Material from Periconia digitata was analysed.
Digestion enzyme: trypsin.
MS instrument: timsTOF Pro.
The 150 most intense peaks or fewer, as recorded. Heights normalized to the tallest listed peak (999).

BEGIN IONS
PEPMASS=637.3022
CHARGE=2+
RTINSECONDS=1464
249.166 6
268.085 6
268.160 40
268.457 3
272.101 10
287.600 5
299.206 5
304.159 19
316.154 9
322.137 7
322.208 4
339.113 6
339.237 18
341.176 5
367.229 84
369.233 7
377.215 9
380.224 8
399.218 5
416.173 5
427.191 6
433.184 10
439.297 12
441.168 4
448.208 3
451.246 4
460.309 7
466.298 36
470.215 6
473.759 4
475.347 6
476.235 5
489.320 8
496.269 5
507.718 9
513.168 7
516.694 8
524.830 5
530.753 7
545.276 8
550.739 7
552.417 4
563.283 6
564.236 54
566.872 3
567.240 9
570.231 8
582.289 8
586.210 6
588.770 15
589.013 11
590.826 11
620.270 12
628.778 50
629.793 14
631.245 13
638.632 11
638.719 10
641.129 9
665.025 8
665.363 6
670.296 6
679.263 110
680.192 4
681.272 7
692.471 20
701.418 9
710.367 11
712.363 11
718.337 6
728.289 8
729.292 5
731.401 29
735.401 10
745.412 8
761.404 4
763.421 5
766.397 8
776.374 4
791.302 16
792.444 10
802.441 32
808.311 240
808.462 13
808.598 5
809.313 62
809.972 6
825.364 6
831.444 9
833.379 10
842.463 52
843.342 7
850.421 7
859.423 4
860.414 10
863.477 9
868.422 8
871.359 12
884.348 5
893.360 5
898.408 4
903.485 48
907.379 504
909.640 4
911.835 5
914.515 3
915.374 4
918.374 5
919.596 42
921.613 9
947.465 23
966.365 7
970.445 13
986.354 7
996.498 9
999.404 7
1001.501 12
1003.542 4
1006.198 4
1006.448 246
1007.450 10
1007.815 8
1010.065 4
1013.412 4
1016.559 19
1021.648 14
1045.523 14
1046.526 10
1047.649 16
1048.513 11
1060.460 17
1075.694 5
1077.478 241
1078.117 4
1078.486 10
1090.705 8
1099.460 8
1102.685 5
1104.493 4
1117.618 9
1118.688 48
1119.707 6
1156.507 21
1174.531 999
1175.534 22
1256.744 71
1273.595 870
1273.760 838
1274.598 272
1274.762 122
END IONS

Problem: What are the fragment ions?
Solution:
304.159	y2 +ER
564.236	y4 +ME
679.263	y5 +D
808.311	y6 +E
907.379	y7 +V
1006.448	y8 +V
1077.478	y9 +A
1174.531	y10 +P
268.160	b3 +VPA
367.229	b4 +V
466.298	b5 +V
710.367	b7 +ED
970.445	b9 +ME
416.173	y3-NH3
1060.460	y9-NH3
1156.507	y10-H2O
339.237	a4
628.778	p-NH3++
1273.595	p
399.218	internal AVVE
496.269	internal PAVVE
809.313	y6 13C
1007.450	y8 13C
1078.486	y9 13C
1175.534	y10 13C
1274.598	p 13C

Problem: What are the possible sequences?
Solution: VPAVVEDMEER, probability 0.99

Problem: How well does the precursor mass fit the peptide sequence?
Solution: The computed m/z is 637.3083; the error is therefore -9.5 ppm.

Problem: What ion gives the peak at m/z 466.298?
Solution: The peak at m/z 466.298 comes from b5, that is, the first 5 residues (VPAVV), charge 1+.

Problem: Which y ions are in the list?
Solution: y2, y4, y5, y6, y7, y8, y9 and y10.

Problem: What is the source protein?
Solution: Uncharacterized protein (PDIGIT_LOCUS8330, A0A9W4UFI3), residues 140 to 150.